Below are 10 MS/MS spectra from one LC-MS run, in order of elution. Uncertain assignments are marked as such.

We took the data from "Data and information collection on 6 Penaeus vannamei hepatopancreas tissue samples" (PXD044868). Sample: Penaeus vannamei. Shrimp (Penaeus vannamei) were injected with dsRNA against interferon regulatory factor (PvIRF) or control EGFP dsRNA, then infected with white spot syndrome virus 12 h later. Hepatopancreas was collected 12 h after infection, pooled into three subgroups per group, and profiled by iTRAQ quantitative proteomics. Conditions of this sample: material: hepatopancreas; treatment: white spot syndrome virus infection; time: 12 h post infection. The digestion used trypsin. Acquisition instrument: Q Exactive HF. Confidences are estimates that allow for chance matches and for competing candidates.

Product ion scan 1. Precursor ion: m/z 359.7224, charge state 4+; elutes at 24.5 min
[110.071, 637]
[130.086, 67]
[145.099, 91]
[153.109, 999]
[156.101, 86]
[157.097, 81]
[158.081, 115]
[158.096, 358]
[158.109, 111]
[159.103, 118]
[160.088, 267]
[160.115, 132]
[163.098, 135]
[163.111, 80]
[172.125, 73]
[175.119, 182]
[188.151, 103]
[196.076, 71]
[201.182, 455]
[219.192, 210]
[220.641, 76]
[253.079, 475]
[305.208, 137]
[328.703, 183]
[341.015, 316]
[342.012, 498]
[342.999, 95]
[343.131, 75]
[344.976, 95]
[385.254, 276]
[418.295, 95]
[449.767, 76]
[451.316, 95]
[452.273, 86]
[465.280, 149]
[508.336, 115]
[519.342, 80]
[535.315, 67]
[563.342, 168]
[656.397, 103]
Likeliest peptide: [iTRAQ8plex]-ITHIESK[iTRAQ8plex]
P(correct): 95%
Modifications: an iTRAQ 8-plex tag on the N-terminus and an iTRAQ 8-plex tag on K7
Theoretical neutral mass: 1434.8656 Da
Error: -3.5 ppm
Backbone bonds with an ion: 5 of 6
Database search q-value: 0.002
Neutral mass: 1434.860 Da
Marked peaks: 110.071 is H immonium, 328.703 is b3++, 305.208 is tag ion, 656.397 is b3+, 418.295 is b1+, 451.316 is y1+, 519.342 is b2+, 449.767 is b5++

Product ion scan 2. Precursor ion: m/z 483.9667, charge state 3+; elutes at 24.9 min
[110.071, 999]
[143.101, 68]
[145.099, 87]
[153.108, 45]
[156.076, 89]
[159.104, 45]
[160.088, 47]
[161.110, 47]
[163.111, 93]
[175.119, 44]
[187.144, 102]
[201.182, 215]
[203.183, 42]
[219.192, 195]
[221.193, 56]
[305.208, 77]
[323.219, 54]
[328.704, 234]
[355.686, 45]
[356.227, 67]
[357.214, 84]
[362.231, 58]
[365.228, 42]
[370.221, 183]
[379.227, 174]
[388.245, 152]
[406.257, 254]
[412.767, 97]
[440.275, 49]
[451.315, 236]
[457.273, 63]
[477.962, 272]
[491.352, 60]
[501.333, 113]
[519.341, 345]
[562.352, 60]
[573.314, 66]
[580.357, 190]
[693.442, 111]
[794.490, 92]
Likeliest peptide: [iTRAQ8plex]-TIHTLEK[iTRAQ8plex]
P(correct): 99%
Modifications: an iTRAQ 8-plex tag on the N-terminus and an iTRAQ 8-plex tag on K7
Theoretical neutral mass: 1448.8812 Da
Error: -2.0 ppm
Backbone bonds with an ion: 6 of 6
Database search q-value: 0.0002
Neutral mass: 1448.878 Da
Marked peaks: 110.071 is H immonium, 519.341 is b2+, 477.962 is precursor-H2O+++, 406.257 is b1+, 451.315 is y1+, 328.704 is b3++, 580.357 is y2+, 370.221 is b4-H2O++, 379.227 is b4++, 501.333 is b2-H2O+, 693.442 is y3+, 794.490 is y4+, 305.208 is tag ion, 457.273 is y5-H2O++, 562.352 is y2-H2O+, 491.352 is a2+

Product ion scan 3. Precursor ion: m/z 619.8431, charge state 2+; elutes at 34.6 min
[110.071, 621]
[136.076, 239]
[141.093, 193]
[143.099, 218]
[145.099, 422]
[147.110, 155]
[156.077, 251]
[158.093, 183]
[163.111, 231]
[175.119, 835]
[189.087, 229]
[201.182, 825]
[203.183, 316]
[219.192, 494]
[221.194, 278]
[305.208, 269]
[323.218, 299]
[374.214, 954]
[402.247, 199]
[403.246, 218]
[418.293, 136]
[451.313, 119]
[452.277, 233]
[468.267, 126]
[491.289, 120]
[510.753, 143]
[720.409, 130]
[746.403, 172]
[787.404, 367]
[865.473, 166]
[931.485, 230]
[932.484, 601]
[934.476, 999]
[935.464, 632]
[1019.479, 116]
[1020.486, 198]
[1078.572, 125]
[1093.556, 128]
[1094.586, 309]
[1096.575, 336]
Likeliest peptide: [iTRAQ8plex]-FGGALDGAAR
P(correct): 90%
Modifications: an iTRAQ 8-plex tag on the N-terminus
Theoretical neutral mass: 1237.6722 Da
Error: -0.4 ppm
Backbone bonds with an ion: 3 of 9
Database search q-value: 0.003
Neutral mass: 1237.672 Da
Marked peaks: 374.214 is y4+, 175.119 is y1+, 787.404 is y9+, 452.277 is b1+, 158.093 is y1-NH3+, 865.473 is b6+, 491.289 is b2-H2O+

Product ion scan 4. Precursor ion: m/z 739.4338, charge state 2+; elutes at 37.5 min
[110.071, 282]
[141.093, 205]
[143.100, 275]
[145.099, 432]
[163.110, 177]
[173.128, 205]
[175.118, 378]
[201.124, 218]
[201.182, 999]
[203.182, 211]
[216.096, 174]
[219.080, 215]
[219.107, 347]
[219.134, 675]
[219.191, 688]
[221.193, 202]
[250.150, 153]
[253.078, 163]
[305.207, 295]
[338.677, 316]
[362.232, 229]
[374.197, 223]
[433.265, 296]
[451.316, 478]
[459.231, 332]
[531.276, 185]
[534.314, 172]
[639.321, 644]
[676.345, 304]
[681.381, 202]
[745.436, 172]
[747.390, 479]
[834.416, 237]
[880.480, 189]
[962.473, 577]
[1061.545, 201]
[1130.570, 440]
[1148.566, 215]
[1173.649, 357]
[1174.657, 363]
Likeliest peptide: [iTRAQ8plex]-GTAFAQFK[iTRAQ8plex]
P(correct): 90%
Modifications: an iTRAQ 8-plex tag on the N-terminus and an iTRAQ 8-plex tag on K8
Theoretical neutral mass: 1476.8550 Da
Error: -1.3 ppm
Backbone bonds with an ion: 5 of 7
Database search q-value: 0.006
Neutral mass: 1476.853 Da
Marked peaks: 451.316 is y1+, 362.232 is b1+, 681.381 is b4+, 880.480 is b6+, 534.314 is b3+

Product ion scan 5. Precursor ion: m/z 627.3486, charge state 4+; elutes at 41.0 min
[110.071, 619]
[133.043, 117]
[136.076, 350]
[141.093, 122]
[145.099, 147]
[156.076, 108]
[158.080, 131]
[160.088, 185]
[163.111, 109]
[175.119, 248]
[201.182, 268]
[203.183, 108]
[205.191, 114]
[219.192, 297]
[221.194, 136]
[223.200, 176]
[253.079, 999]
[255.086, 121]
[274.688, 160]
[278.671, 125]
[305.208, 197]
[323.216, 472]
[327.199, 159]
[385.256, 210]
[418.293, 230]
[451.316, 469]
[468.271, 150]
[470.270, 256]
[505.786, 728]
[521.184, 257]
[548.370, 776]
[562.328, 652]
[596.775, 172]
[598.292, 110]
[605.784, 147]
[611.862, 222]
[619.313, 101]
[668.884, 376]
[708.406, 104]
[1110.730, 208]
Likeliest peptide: [iTRAQ8plex]-VQAHAGAALVNFSEVC[Carbamidomethyl]PK[iTRAQ8plex]
P(correct): 90%
Modifications: an iTRAQ 8-plex tag on the N-terminus, carbamidomethylation on C16 and an iTRAQ 8-plex tag on K18
Theoretical neutral mass: 2505.3623 Da
Error: +1.2 ppm
Backbone bonds with an ion: 8 of 17
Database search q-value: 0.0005
Neutral mass: 2505.365 Da
Marked peaks: 548.370 is y2+, 505.786 is b8++, 562.328 is b9++, 110.071 is H immonium, 451.316 is y1+, 668.884 is b11++, 470.270 is b7++, 611.862 is b10++, 274.688 is y2++, 327.199 is internal LVN, 133.043 is C(cam) immonium, 708.406 is y3+

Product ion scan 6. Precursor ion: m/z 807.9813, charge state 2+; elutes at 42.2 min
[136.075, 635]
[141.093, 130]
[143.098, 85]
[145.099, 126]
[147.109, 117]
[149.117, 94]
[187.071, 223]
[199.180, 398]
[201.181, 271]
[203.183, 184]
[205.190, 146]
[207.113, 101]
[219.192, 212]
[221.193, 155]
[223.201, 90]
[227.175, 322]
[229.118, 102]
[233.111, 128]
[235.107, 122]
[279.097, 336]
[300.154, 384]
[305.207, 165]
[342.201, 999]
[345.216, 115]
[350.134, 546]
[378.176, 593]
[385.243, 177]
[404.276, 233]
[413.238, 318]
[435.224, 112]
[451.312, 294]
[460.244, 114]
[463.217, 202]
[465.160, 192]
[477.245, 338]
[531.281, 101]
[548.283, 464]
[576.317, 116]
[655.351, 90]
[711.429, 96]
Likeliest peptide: [iTRAQ8plex]-VIAEYAAAAK[iTRAQ8plex]
P(correct): 45%
Alternatives: [iTRAQ8plex]-VLC[Carbamidomethyl]TGRRPPVR [5%]
Different peptides fit this precursor.
Neutral mass: 1613.948 Da
Marked peaks, taking the likeliest candidate: 136.075 is Y immonium, 451.312 is y1+, 404.276 is b1+

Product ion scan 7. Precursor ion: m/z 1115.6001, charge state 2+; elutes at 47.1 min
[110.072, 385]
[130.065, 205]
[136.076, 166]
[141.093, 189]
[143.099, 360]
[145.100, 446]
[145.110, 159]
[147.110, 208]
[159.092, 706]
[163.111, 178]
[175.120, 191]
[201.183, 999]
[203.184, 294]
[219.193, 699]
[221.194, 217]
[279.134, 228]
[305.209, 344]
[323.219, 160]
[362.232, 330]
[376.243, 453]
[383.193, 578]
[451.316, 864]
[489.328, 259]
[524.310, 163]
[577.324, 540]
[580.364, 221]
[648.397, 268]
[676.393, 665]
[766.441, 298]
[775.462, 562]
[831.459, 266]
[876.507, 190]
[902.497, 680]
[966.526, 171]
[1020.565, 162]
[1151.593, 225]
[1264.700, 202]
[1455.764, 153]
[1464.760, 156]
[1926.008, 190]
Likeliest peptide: [iTRAQ8plex]-GTNVVTGSMIAEWEK[iTRAQ8plex]
P(correct): 99%
Modifications: an iTRAQ 8-plex tag on the N-terminus and an iTRAQ 8-plex tag on K15
Theoretical neutral mass: 2229.1925 Da
Error: -3.1 ppm
Backbone bonds with an ion: 11 of 14
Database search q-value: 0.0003
Neutral mass: 2229.186 Da
Marked peaks: 451.316 is y1+, 159.092 is W immonium, 676.393 is b4+, 775.462 is b5+, 577.324 is b3+, 362.232 is b1+, 766.441 is y3+, 648.397 is a4+, 1151.593 is b9+, 580.364 is y2+, 1264.700 is b10+, 876.507 is b6+, 966.526 is y5+, 1020.565 is b8+, 1464.760 is b12+, 1455.764 is y10+

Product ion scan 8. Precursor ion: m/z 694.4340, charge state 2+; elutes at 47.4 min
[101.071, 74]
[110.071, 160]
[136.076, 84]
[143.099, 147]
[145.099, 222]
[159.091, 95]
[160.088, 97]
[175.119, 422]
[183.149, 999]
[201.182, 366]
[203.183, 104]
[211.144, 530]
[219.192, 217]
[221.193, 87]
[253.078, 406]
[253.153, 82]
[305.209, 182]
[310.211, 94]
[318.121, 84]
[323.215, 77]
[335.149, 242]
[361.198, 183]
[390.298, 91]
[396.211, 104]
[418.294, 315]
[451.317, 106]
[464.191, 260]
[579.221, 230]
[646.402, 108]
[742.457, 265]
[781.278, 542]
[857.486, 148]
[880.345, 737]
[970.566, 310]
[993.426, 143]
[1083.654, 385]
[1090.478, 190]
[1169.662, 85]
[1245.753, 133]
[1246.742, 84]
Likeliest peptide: [iTRAQ8plex]-IIDVNLIQR
P(correct): 95%
Modifications: an iTRAQ 8-plex tag on the N-terminus
Theoretical neutral mass: 1386.8502 Da
Error: +2.4 ppm
Backbone bonds with an ion: 4 of 8
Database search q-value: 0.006
Neutral mass: 1386.853 Da
Marked peaks: 175.119 is y1+, 418.294 is b1+, 970.566 is y8+, 742.457 is y6+, 857.486 is y7+, 646.402 is b3+, 390.298 is a1+, 101.071 is Q immonium

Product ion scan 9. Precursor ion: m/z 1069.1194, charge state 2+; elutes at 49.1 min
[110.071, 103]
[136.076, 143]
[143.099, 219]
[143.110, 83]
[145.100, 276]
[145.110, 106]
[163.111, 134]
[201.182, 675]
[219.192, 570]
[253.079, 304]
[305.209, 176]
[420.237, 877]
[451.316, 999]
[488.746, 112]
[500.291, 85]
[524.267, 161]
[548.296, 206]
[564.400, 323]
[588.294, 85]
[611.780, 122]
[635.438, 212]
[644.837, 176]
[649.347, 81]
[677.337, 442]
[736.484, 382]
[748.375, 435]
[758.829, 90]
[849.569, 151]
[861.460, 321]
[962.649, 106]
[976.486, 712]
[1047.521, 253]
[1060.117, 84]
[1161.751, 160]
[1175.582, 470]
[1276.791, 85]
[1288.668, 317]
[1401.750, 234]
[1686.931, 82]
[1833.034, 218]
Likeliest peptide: [iTRAQ8plex]-DQEALDAQLITAIK[iTRAQ8plex]
P(correct): 99%
Modifications: an iTRAQ 8-plex tag on the N-terminus and an iTRAQ 8-plex tag on K14
Theoretical neutral mass: 2136.2252 Da
Error: -0.4 ppm
Backbone bonds with an ion: 13 of 13
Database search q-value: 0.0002
Neutral mass: 2136.224 Da
Marked peaks: 451.316 is y1+, 420.237 is b1+, 976.486 is b6+, 1175.582 is b8+, 677.337 is b3+, 748.375 is b4+, 736.484 is y4+, 564.400 is y2+, 861.460 is b5+, 1288.668 is b9+, 1047.521 is b7+, 1401.750 is b10+, 635.438 is y3+, 548.296 is b2+, 305.209 is tag ion, 1161.751 is y8+, 849.569 is y5+, 962.649 is y6+, 1060.117 is precursor-H2O++, 1686.931 is b13+, 649.347 is a3+

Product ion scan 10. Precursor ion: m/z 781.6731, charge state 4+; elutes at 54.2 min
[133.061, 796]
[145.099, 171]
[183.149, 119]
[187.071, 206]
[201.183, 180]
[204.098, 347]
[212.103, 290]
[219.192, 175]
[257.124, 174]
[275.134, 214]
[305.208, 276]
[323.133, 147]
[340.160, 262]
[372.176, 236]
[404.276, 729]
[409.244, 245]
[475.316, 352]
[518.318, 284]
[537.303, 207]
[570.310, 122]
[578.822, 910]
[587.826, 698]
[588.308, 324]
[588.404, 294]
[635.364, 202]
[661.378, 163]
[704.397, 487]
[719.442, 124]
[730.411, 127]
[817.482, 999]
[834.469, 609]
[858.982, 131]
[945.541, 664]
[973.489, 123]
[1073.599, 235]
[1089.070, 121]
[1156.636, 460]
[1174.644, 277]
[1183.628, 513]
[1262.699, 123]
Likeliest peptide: [iTRAQ8plex]-VALMDISEEDTK[iTRAQ8plex]PIQDELEAIR
P(correct): 90%
Modifications: an iTRAQ 8-plex tag on the N-terminus and an iTRAQ 8-plex tag on K12
Theoretical neutral mass: 3122.6631 Da
Error: +0.1 ppm
Backbone bonds with an ion: 10 of 21
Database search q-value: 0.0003
Neutral mass: 3122.663 Da
Marked peaks: 404.276 is b1+, 834.469 is b5+, 1183.628 is y10+, 475.316 is b2+, 588.404 is b3+, 372.176 is internal ELE, 858.982 is y12++, 730.411 is y6+, 719.442 is b4+, 973.489 is y8+, 1089.070 is y16++